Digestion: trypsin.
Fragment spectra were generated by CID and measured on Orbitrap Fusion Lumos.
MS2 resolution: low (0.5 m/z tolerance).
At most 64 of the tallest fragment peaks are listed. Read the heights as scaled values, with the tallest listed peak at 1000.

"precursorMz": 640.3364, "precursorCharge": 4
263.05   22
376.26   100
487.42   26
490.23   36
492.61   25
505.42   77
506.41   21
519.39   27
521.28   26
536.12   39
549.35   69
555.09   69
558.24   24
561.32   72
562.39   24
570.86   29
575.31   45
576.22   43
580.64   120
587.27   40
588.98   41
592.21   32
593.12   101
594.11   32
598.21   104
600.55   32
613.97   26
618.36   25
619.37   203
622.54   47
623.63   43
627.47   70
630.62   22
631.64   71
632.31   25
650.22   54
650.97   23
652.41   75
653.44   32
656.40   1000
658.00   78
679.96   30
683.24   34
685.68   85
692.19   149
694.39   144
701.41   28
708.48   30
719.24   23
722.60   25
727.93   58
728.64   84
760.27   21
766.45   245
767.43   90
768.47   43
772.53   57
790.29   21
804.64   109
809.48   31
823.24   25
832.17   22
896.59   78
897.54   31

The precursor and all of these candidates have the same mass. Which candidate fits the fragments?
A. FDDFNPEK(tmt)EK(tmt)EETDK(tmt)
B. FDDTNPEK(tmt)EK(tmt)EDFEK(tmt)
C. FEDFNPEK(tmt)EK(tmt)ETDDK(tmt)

Which one? B, FDDTNPEK(tmt)EK(tmt)EDFEK(tmt). The counts of b and y ions that match are 8 for A, 22 for B and 8 for C.

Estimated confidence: 99%
Assigned peaks:
376.26 → y(1)
505.42 → y(2)
652.41 → y(3)
692.19 → y(7)^2+
656.40 → y(10)^3+
694.39 → y(11)^3+
766.45 → y(13)^3+
804.64 → y(14)^3+
263.05 → b(2)
593.12 → b(5)
598.21 → b(11)^3+
685.68 → b(13)^3+
728.64 → b(14)^3+
580.64 → y(8)^3+ or b(8)-17^2+
506.41 → y(2) isotope
594.11 → b(5) isotope